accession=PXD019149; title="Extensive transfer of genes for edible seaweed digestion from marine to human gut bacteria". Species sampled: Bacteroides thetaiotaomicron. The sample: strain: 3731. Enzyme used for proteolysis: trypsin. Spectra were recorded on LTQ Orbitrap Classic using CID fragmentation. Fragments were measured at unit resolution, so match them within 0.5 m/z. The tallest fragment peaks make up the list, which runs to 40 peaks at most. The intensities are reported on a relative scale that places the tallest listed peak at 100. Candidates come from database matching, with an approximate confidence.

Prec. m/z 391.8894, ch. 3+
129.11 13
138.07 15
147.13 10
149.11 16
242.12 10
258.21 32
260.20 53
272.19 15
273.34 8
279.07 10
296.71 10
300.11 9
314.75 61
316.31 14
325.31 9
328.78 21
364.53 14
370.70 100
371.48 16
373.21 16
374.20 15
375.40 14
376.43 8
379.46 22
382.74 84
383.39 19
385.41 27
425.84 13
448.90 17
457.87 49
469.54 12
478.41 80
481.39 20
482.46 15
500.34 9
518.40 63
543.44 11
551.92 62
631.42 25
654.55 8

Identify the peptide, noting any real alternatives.
AM[Oxidation]KPVLEELK
Estimated probability: 99%

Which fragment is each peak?
y_1-H2O at 129.11, y_1 at 147.13, y_2 at 260.20, b_5^2 at 272.19, y_5^2 at 316.31, b_6^2 at 328.78, b_8-H2O^2 at 448.90, b_8^2 at 457.87, y_8^2 at 478.41, y_4-H2O at 500.34, y_4 at 518.40, y_9^2 at 551.92, y_5 at 631.42

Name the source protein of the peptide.
Thioredoxin (ERS852557_01063, A0A174P8T7), residues 28 to 37 (other genes whose proteins hold it: 1).